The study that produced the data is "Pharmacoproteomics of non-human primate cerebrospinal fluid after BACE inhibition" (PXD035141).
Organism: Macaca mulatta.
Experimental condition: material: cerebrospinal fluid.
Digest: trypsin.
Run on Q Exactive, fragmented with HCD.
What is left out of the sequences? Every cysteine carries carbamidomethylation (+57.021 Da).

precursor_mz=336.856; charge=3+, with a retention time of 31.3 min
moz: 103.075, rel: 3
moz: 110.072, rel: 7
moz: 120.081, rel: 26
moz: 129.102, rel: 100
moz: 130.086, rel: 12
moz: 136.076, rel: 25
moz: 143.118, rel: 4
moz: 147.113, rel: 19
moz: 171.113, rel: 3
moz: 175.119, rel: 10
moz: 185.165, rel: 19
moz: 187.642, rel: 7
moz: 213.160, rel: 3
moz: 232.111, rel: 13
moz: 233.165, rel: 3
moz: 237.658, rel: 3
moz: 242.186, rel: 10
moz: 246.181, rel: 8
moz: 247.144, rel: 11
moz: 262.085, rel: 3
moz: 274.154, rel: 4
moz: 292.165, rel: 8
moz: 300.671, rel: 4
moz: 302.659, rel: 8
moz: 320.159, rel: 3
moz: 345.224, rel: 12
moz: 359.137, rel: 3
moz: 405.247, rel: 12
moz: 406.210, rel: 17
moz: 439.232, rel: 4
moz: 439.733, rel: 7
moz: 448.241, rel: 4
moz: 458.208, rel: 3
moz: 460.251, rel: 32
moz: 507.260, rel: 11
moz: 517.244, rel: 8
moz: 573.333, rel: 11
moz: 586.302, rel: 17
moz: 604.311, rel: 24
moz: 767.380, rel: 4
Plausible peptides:
1) LKYPTCVK, 0.99
PTMs: only the fixed ones
Elemental formula: C46H77N11O12S
Theoretical neutral mass: 1007.5474 Da
Explained intensity: 58%
Cleavages seen: 7 of 7
Residues whose order the peaks leave open: none
Fragment annotation:
129.102: y1-H2O+
130.086: y1-NH3+
136.076: imm. Y
147.113: y1+
242.186: b2+
246.181: y2+
302.659: y5++
359.137: internal-PTC
405.247: b3+
406.210: y3+
439.232: y7-H2O++
448.241: y7++
458.208: internal-PTCV
507.260: y4+
586.302: y5-H2O+
604.311: y5+
767.380: y6+